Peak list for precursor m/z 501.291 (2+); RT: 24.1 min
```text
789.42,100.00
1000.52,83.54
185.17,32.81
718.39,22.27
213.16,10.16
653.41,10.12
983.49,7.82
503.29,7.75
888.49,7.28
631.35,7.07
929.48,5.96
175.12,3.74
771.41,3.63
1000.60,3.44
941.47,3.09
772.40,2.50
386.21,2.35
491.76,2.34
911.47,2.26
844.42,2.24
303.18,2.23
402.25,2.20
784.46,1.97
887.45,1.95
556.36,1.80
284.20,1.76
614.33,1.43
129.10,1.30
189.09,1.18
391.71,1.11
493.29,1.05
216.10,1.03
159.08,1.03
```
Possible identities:
1. LVASQTVQR	near certain
Matched intensity: 61% | Protein's organism: Homo sapiens | Precursor neutral mass: 1000.567 Da | Residues whose order the peaks leave open: none
Ion assignments: 159.08: internal AS, 175.12: y(1), 185.17: a(2), 213.16: b(2), 216.10: internal SQ, 284.20: b(3), 303.18: y(2), 386.21: y(7)-H2O^2+, 402.25: y(3), 503.29: y(4), 614.33: y(5)-NH3, 631.35: y(5), 718.39: y(6), 771.41: y(7)-H2O, 789.42: y(7), 888.49: y(8)

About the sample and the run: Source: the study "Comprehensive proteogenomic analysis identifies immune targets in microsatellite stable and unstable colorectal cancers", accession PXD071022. Organism: Homo sapiens. Sample conditions: material: primary tumor tissue (colon); clinical group: colorectal adenocarcinoma; extract: HLA class I peptides (W6/32 immunoprecipitation). Sample preparation did not include digestion with a protease. Data acquired on Orbitrap Ascend.